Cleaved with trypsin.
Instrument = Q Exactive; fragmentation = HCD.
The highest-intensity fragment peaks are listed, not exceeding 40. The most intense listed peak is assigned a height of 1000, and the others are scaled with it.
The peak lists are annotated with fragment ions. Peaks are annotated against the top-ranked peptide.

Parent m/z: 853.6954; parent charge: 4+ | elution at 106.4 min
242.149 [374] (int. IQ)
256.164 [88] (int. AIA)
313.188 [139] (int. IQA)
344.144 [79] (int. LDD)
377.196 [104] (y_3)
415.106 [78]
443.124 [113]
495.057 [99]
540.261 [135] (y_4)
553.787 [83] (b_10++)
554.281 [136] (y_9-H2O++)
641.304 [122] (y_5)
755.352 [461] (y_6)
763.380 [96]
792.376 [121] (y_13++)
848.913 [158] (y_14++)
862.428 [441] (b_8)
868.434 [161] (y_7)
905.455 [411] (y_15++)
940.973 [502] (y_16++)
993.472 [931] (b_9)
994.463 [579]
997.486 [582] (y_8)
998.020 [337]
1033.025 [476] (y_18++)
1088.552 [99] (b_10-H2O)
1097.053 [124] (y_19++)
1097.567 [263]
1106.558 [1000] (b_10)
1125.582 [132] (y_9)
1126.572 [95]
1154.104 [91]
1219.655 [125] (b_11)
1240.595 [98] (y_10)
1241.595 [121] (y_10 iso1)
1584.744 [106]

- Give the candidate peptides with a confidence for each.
  FSADKVDVMIIQAIALLDDLDKELNTYAMR (0.99)

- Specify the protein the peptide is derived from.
  Nucleolar protein 58 (NOP58, Q12499), residues 154 to 183.

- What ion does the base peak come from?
  It is b_10 at m/z 1106.558: the first 10 residues (FSADKVDVMI), charge 1+.

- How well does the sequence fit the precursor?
  Referenced to the computed m/z of 853.6939, the error is +1.7 ppm.